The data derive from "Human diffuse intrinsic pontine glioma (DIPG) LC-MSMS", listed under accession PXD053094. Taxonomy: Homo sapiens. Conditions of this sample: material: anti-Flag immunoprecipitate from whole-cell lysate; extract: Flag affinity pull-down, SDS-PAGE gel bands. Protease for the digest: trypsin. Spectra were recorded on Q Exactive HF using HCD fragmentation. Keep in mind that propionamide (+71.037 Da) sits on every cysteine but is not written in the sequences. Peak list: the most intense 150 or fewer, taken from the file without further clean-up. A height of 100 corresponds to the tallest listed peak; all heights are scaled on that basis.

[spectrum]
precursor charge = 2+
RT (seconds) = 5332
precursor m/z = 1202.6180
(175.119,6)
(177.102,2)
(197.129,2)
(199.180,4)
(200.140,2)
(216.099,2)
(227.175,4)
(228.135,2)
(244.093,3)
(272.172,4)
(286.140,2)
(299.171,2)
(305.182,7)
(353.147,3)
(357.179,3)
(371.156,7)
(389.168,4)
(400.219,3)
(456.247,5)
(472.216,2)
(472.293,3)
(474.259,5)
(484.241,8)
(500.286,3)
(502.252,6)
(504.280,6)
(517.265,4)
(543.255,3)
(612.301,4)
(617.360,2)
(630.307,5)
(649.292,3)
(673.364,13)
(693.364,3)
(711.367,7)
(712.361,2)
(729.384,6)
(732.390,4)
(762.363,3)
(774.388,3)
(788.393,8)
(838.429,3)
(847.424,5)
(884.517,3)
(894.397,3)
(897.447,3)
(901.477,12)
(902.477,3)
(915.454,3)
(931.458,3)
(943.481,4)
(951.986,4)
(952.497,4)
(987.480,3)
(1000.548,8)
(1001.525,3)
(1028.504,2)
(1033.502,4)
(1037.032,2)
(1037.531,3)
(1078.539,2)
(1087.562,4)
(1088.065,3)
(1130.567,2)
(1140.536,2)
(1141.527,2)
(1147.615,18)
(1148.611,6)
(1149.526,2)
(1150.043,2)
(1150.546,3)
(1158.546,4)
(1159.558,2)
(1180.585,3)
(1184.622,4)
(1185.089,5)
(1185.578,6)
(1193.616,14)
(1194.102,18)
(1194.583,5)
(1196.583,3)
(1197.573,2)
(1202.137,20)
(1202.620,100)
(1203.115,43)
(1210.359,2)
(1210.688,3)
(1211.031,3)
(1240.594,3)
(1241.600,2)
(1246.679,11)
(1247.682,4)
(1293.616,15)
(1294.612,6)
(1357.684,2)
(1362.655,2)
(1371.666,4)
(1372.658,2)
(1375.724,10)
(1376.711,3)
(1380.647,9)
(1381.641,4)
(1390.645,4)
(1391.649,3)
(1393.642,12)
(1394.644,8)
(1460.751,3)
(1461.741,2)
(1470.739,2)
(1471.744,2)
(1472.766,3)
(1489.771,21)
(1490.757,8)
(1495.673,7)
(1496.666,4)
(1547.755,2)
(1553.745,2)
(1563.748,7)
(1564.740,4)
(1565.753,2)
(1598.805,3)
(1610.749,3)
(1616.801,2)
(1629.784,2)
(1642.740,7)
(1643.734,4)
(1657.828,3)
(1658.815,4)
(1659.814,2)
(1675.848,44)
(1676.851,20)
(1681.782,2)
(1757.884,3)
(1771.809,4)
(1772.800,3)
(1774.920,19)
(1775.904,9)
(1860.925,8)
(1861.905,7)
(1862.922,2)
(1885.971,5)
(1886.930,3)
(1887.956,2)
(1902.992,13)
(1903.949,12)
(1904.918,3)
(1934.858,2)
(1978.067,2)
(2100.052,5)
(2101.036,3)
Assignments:
ion	m/z
y3 +GTK	305.182
y5 +PN[+0.9840]	517.265
y6 +R	673.364
y7 +D	788.393
y8 +I	901.477
y9 +V	1000.548
y10 +F	1147.615
y11 +V	1246.679
y12 +E	1375.724
y13 +N	1489.771
y14 +W	1675.848
y14(2+)	838.429
y15 +V	1774.920
y16 +Q	1902.992
y16(2+)	951.986
y18(2+) +GI	1037.032
y19(2+) +T	1087.562
b4	389.168
b5 +I	502.252
b6 +Q	630.307
b7 +V	729.384
b8 +W	915.454
b10 +NE	1158.546
b18	2100.052
y13-H2O	1471.744
y14-H2O	1657.828
y14-NH3	1658.815
y15-NH3	1757.884
y16-NH3	1885.971
y16-NH3(2+)	943.481
b4-H2O	371.156
b5-H2O	484.241
b6-H2O	612.301
b7-H2O	711.367
b7-NH3	712.361
b8-H2O	897.447
b10-H2O	1140.536
b10-NH3	1141.527
b11-NH3	1240.594
a5	474.259
parent-H2O(2+)	1193.616
parent-NH3(2+)	1194.102
parent(2+)	1202.620
int QV-CO	200.140
int NE-CO	216.099
int QV	228.135
int NE	244.093
int GIQ	299.171
int TGIQ	400.219
y8 M+1	902.477
y18(2+) M+1	1037.531
y19(2+) M+1	1088.065
y10 M+1	1148.611
b10 M+1	1159.558
parent(2+) M+1	1203.115
b11-NH3 M+1	1241.600
y11 M+1	1247.682
y14-NH3 M+1	1659.814
y14 M+1	1676.851
Leading candidate: ETTGIQVWNEVFVIDRPN[+0.9840]GTK
Confidence: 98%
Calculated mass: 2403.2070 Da
Precursor mass error: +6.0 ppm
Explained intensity: 59%
Backbone bonds with an ion: 16 of 20
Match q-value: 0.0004
Stretches of unproven order: E1-T2, P17-N18, G19-K21